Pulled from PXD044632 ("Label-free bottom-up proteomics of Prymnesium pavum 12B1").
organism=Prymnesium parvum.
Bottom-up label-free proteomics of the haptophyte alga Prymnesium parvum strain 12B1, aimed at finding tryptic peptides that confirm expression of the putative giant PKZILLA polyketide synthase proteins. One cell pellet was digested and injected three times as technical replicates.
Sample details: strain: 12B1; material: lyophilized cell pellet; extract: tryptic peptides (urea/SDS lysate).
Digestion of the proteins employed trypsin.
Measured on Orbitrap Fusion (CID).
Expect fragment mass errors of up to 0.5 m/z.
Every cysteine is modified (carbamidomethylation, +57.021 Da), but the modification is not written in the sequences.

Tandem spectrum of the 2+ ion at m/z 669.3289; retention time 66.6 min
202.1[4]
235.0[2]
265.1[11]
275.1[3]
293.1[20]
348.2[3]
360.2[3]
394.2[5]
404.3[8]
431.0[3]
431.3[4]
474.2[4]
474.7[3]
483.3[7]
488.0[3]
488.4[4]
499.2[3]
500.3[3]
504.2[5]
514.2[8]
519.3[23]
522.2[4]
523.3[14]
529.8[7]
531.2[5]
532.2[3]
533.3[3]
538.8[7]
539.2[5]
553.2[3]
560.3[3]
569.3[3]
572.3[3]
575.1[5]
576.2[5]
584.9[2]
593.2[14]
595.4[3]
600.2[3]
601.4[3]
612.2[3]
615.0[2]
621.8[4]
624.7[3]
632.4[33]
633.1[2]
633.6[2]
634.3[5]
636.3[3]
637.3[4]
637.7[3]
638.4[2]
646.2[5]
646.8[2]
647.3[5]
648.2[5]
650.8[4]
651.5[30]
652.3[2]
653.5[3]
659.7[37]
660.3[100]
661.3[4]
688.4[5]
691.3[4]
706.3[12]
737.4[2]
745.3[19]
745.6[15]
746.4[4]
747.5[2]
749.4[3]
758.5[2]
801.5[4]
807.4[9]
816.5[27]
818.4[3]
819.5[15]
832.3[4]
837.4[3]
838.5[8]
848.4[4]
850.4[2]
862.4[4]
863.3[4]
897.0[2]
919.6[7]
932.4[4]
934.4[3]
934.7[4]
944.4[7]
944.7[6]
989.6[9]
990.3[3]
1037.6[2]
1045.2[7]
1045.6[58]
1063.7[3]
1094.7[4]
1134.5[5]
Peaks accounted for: y4 404.3 | y5 +D 519.3 | y6 +L 632.4 | y7 +L 745.3 | y8 +A 816.5 | y10 +TQ 1045.6 | y10++ 523.3 | b2 +YE 293.1 | b3 +T 394.2 | b4 +Q 522.2 | b5 +A 593.2 | b6 +L 706.3 | b7 +L 819.5 | b8 +D 934.4 | b10 +EA 1134.5 | b4-H2O 504.2 | b6-H2O 688.4 | b7-H2O 801.5 | a2 265.1 | p-H2O++ 660.3
Putative peptide: YETQALLDEAGK 0.99
Modified residues: none; Molecular formula: C58H92N14O22; Backbone bonds with an ion: 8 of 11; Organism: Prymnesium parvum; Observed mass: 1336.643 Da